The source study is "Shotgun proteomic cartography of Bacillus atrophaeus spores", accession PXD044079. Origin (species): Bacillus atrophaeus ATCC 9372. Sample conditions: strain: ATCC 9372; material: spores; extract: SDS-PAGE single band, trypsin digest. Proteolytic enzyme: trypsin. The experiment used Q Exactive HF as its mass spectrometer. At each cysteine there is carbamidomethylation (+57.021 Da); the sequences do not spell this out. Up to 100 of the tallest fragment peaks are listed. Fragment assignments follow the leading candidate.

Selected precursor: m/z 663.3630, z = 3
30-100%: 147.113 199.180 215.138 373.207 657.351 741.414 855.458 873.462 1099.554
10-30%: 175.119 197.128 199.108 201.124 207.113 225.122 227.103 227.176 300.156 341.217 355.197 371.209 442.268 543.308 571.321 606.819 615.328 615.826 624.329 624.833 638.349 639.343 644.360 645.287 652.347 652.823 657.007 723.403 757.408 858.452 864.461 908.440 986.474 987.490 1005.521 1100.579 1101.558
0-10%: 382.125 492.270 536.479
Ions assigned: 147.113 [y1 +K]; 373.207 [y3 +PE]; 543.308 [y5 +GL]; 644.360 [y6 +T]; 741.414 [y7 +P]; 371.209 [y7++]; 855.458 [y8 +N]; 873.462 [y16++]; 300.156 [b3 +ELG]; 757.408 [b7]; 858.452 [b8 +T]; 1005.521 [b9 +F]; 624.329 [b11++ +KN]; 355.197 [y3-H2O]; 723.403 [y7-H2O]; 864.461 [y16-H2O++]; 225.122 [b2-H2O]; 638.349 [b6-H2O]; 639.343 [b6-NH3]; 615.328 [b11-H2O++]; 615.826 [b11-NH3++]; 215.138 [a2]; 657.351 [parent-H2O+++]; 199.108 [internal PT]; 227.103 [internal PE]; 624.833 [b11++ 13C]
Candidates, best first:
#1 ELGLKDTTFKNPTGLPEK - 0.99
Modified residues: none
Theoretical neutral mass: 1987.0626 Da
Precursor mass error: +2.3 ppm
Backbone bonds with an ion: 11 of 17
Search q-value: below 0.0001
From protein: serine-type D-Ala-D-Ala carboxypeptidase (BATR1942_10020, A0ABM5LYH5)
Position in protein: 153-170
Protein's organism: Bacillus atrophaeus
Measured neutral mass: 1987.067 Da